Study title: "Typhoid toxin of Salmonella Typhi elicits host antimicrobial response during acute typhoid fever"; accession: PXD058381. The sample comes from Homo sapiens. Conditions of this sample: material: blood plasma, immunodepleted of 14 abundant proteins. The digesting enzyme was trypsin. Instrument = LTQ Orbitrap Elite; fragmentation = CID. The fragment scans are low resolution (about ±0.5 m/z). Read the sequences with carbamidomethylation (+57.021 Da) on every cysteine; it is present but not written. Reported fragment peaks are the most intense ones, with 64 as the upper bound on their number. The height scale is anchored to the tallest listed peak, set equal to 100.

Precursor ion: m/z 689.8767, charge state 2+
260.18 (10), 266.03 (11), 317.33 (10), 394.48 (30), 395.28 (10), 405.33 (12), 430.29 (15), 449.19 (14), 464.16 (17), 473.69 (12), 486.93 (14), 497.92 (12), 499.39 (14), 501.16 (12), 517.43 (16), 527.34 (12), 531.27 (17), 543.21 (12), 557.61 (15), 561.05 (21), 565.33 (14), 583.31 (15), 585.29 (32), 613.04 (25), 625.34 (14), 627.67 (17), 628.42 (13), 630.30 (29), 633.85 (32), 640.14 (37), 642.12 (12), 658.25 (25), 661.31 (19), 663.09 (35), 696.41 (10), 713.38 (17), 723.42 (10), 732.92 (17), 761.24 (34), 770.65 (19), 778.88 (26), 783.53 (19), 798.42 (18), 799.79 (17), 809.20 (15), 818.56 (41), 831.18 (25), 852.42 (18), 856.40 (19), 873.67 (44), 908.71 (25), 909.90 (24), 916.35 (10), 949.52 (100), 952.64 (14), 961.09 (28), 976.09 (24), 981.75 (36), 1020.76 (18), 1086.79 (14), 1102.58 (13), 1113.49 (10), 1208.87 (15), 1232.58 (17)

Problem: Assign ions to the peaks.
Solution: 949.52 y9, 818.56 y8, 761.24 y7, 630.30 y6, 661.31 y13^2+, 1232.58 b13, 517.43 y5, 430.29 y4 or b5, 543.21 b6-18, 317.33 y3, 260.18 y2

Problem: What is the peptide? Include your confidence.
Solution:
- GISTAMGMISLGLK, probability 99%

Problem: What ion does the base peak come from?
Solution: m/z 949.52 corresponds to y9, i.e. the last 9 residues (MGMISLGLK), charge 1+.

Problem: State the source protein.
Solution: Heparin cofactor 2 (SERPIND1, P05546), residues 157 to 170.